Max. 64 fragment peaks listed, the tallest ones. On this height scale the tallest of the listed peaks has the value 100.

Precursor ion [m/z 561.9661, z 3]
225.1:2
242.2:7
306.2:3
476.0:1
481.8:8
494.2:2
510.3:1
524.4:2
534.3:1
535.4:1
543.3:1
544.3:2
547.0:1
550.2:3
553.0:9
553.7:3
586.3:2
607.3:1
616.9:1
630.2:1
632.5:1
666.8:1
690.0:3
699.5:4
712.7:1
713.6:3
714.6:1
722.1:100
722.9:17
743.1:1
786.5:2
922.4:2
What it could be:
- IQPINVDKNGAIDMR (prob. 90%)
PTMs: none
Molecular formula: C71H122N22O23S
Calculated mass: 1682.8774 Da
Intensity explained: 63%
Residues whose order the peaks leave open: I1-Q2, P3-D13, M14-R15
Matched peaks: 242.2 -> b2; 306.2 -> y2; 481.8 -> y13+++; 690.0 -> b13++; 722.1 -> y13++

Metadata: Sample: Magallana gigas. Sample conditions: material: gill mitochondria; extract: phosphoprotein-enriched mitochondrial proteins. Digestion protease: trypsin. Fragment masses are of low resolution, good to about 0.5 m/z.